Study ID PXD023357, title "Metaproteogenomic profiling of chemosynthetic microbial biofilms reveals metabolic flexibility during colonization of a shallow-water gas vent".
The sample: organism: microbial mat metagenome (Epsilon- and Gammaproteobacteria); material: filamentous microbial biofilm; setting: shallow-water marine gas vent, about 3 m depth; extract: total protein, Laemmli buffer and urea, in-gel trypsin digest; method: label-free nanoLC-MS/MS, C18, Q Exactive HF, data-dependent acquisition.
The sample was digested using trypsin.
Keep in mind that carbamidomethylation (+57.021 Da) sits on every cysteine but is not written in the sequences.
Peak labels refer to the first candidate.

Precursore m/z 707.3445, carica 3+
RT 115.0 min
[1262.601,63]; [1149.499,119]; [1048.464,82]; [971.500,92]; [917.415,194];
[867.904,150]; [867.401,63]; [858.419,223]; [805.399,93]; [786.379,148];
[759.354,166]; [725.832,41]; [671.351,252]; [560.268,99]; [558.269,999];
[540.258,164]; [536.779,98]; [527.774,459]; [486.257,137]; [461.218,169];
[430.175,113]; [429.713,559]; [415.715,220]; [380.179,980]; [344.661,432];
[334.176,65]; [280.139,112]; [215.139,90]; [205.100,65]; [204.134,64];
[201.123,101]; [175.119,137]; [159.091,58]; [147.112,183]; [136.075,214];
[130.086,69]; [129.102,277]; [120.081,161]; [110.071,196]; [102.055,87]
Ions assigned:
- y1 +K, 147.11
- y4 +PGC, 461.22
- y5 +P, 558.27
- y6 +L, 671.35
- y7 +D, 786.38
- y8 +M, 917.42
- y9 +M, 1048.46
- y10 +T, 1149.50
- y11 +I, 1262.60
- b5²⁺, 280.14
- b6²⁺ +E, 344.66
- b7 +A, 759.35
- b7²⁺, 380.18
- b8 +V, 858.42
- b8²⁺, 429.71
- b9 +I, 971.50
- b9²⁺, 486.26
- b10²⁺ +T, 536.78
- y1-H2O, 129.10
- y1-NH3, 130.09
- b10-H2O²⁺, 527.77
- IT internal, 215.14
- Imm-E, 102.06
- Imm-H, 110.07
Plausible peptides:
1. HGLNHEAVITMMDLPPGCK - 0.99
Theoretical neutral mass: 2119.0013 Da; Explained intensity: 77%; Backbone bonds with an ion: 12 of 18; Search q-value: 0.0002; Neutral mass: 2119.012 Da; Order not fixed by the main ion series: H1-H5, P16-C18